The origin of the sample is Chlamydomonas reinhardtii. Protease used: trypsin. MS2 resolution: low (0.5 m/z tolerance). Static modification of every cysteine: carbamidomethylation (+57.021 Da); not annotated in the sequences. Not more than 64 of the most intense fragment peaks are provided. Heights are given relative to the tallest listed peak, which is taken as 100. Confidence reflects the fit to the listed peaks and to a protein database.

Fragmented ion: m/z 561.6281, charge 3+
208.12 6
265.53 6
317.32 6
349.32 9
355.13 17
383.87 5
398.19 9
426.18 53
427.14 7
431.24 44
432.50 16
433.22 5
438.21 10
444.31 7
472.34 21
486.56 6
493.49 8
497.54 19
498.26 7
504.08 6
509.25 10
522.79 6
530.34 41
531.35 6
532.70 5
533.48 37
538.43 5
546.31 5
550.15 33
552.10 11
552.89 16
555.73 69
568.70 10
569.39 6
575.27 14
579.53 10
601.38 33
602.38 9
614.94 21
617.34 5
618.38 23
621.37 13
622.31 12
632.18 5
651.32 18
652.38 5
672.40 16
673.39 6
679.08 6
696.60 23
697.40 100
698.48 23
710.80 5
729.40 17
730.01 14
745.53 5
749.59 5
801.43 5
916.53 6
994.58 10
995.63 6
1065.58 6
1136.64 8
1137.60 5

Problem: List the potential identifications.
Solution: QPTGAALKDEAAVNAAR
Confidence: firm

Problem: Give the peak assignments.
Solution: 208.12 b2-H2O | 317.32 y3 | 431.24 y4 | 438.21 b5-NH3 | 497.54 b10-H2O^2+ | 509.25 b6-NH3 | 522.79 y10^2+ | 530.34 y5 | 531.35 y5 isotope | 555.73 parent-H2O^3+ | 579.53 y11^2+ | 601.38 y6 | 602.38 y6 isotope | 614.94 y12^2+ | 621.37 b7-H2O | 672.40 y7 | 673.39 y7 isotope | 679.08 y14^2+ | 729.40 y15^2+ | 801.43 y8 | 916.53 y9 | 1065.58 b11-NH3

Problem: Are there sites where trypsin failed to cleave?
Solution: Number missed: 1, directly after K8.

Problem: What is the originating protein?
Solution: Uncharacterized protein (CHLRE_02g108450v5, A8I3Q0), residues 17 to 33.

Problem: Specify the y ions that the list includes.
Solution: y3, y4, y5, y6, y7, y8, y9, y10, y11, y12, y14 and y15.

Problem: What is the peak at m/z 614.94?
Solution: Assignment for m/z 614.94: y12^2+, i.e. the last 12 residues (ALKDEAAVNAAR), charge 2+.